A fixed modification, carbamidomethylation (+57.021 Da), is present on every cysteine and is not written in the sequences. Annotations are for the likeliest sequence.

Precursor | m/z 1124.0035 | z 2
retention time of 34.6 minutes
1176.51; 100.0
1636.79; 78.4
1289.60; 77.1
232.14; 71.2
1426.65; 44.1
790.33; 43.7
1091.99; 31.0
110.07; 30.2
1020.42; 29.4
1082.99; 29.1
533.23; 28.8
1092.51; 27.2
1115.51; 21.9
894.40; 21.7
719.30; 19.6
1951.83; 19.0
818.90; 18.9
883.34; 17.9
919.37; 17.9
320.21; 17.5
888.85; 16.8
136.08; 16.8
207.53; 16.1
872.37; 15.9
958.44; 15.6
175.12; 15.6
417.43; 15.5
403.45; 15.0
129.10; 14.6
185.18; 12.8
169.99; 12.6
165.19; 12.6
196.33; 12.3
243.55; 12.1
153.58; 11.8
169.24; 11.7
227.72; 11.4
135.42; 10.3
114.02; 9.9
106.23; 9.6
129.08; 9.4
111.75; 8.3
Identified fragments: 110.07 -> immonium H | 136.08 -> immonium Y | 175.12 -> y1 | 232.14 -> y2 | 533.23 -> y5 | 719.30 -> y7 | 790.33 -> y8 | 818.90 -> y16++ | 919.37 -> y9 | 1020.42 -> y10 | 1176.51 -> y12 | 1289.60 -> y13 | 1426.65 -> y14 | 1636.79 -> y16
ID: EGM[+15.9949]NYPLHLGVTEAGEGEDGR (prob. 99%)
Modifications: oxidation on M3 | Mass error: +0.7 ppm | Cleavages seen: 11 of 20 | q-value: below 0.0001 | Protein's organism: Prevotella intermedia | Neutral mass: 2245.992 Da

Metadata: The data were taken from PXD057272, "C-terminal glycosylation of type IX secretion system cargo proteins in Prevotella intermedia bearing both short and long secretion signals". The specimen is from Prevotella intermedia ATCC 25611 = DSM 20706. Sample details: strain: ATCC 25611; medium: brain-heart infusion and tryptic soy broth with hemin, vitamin K and cysteine; time: 24 h growth. Digested with trypsin. Mass spectrometer: Orbitrap Fusion Lumos.